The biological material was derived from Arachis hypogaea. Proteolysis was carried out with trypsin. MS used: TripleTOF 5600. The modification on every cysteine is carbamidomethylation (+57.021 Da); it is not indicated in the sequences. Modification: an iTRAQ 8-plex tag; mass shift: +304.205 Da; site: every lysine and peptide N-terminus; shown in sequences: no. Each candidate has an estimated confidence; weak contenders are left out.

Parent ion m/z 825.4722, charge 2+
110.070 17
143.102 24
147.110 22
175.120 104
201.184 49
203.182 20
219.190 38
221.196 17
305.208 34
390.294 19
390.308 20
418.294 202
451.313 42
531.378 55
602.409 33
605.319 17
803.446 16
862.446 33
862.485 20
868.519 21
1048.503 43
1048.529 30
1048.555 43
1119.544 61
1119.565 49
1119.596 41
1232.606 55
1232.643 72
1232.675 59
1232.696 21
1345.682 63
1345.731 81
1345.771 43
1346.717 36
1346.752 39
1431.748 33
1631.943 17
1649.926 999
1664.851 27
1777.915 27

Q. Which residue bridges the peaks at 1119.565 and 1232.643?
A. Spacing 113.078 -> leucine or isoleucine (L/I), residue mass 113.084.

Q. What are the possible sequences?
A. LLAGESGITTIDR (confidence 99%)

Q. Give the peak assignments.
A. y1 = 175.12; a1 = 390.31; b1 = 418.29; b2 = 531.38; b3 = 602.41; y5 = 605.32; y8 = 862.45; y10 = 1048.53; y11 = 1119.57; y12 = 1232.64; parent = 1649.93

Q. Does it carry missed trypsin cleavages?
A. There are none.

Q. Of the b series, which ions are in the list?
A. b1, b2 and b3.

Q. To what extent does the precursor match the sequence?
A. The calculated value is m/z 825.4724, and the resulting error is -0.2 ppm.

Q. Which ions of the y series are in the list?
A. y1, y5, y8, y10, y11 and y12.